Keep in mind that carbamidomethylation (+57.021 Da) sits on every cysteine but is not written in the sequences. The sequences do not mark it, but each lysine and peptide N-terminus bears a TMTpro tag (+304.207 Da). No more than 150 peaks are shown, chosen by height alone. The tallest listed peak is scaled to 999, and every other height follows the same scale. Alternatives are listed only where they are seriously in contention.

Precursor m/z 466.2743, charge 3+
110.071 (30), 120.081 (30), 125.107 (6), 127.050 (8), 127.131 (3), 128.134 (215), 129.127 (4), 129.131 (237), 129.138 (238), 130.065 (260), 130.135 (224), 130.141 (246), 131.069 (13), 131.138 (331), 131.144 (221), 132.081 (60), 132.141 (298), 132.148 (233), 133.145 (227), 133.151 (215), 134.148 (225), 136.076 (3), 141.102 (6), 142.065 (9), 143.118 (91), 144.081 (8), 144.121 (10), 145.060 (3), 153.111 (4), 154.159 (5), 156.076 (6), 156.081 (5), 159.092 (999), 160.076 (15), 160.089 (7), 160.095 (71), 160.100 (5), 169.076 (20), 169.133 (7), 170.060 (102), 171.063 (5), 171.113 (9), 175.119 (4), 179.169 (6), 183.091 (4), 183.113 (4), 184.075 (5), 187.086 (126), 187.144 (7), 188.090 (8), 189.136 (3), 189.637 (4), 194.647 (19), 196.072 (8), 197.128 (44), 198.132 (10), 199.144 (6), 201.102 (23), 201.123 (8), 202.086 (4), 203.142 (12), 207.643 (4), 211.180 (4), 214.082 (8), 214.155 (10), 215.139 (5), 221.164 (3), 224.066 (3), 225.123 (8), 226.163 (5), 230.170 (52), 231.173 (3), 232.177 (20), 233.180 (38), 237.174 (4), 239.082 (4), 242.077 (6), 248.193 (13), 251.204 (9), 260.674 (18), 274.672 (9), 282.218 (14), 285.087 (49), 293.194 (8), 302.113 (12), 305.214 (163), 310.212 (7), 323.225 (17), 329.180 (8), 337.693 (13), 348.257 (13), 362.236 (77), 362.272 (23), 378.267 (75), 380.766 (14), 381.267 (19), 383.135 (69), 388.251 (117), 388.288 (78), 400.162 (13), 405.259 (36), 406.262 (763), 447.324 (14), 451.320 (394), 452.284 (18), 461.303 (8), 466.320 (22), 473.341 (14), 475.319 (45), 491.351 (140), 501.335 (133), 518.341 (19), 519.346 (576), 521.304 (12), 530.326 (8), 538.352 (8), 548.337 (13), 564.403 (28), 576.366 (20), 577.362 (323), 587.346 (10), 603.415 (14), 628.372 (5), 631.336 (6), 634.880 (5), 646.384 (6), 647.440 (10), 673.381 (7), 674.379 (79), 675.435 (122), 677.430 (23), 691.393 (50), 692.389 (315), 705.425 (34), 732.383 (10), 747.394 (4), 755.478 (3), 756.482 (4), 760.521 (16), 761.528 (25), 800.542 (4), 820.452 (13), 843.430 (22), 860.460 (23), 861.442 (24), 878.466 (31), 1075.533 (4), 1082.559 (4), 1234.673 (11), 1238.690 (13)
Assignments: 451.320 is y1, 226.163 is y1^2, 260.674 is y2^2, 577.362 is y3, 692.389 is y4, 878.466 is y5, 406.262 is b1, 519.346 is b2, 705.425 is b3, 820.452 is b4, 674.379 is y4-H2O, 337.693 is y4-H2O^2, 860.460 is y5-H2O, 861.442 is y5-NH3, 501.335 is b2-H2O, 378.267 is a1, 491.351 is a2, 677.430 is a3, 127.050 is int GS[Dehydrated], 224.066 is int DGS[Dehydrated]-H2O, 242.077 is int DGS[Dehydrated], 302.113 is int WD, 159.092 is imm(W), 305.214 is intact tag, 127.131 is tag reporter, 128.134 is tag reporter, 129.127 is tag reporter, 129.131 is tag reporter, 129.138 is tag reporter, 130.135 is tag reporter, 130.141 is tag reporter, 131.138 is tag reporter, 131.144 is tag reporter, 132.141 is tag reporter, 132.148 is tag reporter, 133.145 is tag reporter, 133.151 is tag reporter, 134.148 is tag reporter, 160.095 is imm(W)+i
Potential peptides:
  TIWDGS[Dehydrated]K (good)
Elemental formula: C52[13C]14H103N11[15N]4O17
Precursor error: +0.2 ppm
Share of listed intensity explained: 75%
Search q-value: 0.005
Source protein: Adenylyl cyclase-associated protein 2 (Cap2, P52481)
Stretches of unproven order: none

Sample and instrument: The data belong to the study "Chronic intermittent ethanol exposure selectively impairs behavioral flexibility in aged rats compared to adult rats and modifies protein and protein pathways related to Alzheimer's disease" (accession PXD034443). Derived from Rattus norvegicus. Conditions of this sample: material: hippocampus; time: aged (70 weeks old at start); tmt mix: ethanol gavage and water gavage rats; fraction: 10. enzyme=trypsin. Note that the instrument was Q Exactive HF.